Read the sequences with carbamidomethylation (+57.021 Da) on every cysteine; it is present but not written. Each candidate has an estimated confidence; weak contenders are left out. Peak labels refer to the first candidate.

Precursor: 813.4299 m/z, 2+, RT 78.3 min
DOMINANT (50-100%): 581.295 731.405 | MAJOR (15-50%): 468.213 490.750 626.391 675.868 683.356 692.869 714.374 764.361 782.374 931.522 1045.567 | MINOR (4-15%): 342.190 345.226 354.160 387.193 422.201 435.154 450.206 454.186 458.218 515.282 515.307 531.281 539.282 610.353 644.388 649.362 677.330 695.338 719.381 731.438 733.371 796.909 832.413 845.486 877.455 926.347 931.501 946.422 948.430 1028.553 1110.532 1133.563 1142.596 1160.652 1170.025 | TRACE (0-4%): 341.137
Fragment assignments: 345.226 = y3 | 531.281 = y5 | 731.405 = y7 | 931.522 = y9 | 1045.567 = y10 | 468.213 = b4 | 581.295 = b5 | 695.338 = b6 | 782.374 = b7 | 714.374 = y7-NH3 | 1028.553 = y10-NH3 | 692.869 = y13-NH3++ | 450.206 = b4-H2O | 677.330 = b6-H2O | 764.361 = b7-H2O | 877.455 = b8-H2O
Call: (pyro)-QLENLNSLSIADAVR (99%)
Mods: cyclisation to pyroglutamate on the N-terminus
Formula: C69H116N20O25
Mass error: +2.0 ppm
Bond coverage: 7 of 14
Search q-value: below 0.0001
Protein: TonB-dependent receptor (Fjoh_1875, A5FIR8)
Location: 74-88
Protein's organism: Flavobacterium johnsoniae

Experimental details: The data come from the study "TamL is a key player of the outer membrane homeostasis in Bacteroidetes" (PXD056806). Species sampled: Flavobacterium johnsoniae. Sample conditions: medium: CYE medium. Protease used: trypsin. MS used: timsTOF Pro.